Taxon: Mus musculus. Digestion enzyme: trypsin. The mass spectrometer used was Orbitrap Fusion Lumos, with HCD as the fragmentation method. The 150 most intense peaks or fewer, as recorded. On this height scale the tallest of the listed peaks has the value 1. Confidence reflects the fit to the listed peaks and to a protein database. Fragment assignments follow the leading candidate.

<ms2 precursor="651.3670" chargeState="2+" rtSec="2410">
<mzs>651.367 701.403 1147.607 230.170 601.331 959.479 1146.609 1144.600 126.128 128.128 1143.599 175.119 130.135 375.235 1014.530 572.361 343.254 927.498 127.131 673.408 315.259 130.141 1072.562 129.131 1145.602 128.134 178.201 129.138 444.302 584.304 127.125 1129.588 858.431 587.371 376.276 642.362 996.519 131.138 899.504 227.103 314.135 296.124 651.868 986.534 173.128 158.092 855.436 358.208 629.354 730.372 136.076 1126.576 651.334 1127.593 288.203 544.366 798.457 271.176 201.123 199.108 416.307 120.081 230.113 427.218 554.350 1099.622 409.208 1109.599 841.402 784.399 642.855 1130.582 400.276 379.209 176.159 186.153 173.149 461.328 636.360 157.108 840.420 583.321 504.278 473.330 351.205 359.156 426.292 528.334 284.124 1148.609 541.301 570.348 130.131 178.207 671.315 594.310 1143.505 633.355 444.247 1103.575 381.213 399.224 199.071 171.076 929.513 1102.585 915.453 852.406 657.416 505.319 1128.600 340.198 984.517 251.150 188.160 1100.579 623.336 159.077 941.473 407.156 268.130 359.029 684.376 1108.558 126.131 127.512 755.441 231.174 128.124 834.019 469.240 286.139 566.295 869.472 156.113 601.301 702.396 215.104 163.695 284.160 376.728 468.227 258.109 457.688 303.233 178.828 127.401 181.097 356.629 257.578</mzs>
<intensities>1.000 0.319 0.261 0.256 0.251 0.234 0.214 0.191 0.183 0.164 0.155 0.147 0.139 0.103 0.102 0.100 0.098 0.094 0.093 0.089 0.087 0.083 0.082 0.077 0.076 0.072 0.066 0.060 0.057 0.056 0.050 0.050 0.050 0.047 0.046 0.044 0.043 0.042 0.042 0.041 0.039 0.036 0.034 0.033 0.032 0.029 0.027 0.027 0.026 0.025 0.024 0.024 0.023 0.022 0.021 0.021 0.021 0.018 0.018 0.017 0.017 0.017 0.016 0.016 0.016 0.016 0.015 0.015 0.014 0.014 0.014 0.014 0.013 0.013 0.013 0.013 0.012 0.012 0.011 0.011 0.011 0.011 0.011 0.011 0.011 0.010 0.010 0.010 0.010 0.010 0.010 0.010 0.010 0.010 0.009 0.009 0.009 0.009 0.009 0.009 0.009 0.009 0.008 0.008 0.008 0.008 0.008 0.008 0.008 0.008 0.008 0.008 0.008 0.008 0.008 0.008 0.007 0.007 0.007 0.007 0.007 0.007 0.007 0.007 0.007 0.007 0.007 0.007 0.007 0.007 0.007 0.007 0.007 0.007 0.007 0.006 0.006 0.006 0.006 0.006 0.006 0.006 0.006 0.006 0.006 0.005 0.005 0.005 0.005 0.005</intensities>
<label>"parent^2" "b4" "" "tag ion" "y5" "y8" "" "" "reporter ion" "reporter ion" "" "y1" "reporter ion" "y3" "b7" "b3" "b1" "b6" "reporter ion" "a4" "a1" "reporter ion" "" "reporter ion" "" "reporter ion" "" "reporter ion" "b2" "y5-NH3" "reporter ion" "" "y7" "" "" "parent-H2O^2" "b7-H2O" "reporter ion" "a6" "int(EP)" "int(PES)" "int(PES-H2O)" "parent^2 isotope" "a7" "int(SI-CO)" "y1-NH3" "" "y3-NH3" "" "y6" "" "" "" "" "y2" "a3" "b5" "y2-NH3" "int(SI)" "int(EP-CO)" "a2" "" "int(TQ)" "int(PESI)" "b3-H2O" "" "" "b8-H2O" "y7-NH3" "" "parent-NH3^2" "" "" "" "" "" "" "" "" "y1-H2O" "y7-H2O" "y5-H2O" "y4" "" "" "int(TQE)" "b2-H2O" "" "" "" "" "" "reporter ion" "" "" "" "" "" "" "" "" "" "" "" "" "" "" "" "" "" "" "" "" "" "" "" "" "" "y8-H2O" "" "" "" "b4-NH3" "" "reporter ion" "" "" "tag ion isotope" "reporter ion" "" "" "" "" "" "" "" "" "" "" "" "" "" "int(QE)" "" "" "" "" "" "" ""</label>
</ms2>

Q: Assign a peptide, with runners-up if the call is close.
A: [TMT6plex]-LTQEPESIR
Confidence: almost certain, 99%

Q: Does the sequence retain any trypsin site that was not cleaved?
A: No.

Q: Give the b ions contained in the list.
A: b1, b2, b3, b4, b5, b6 and b7.

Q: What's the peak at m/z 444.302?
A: The signal at m/z 444.302 is annotated b2: the first 2 residues (LT), charge 1+.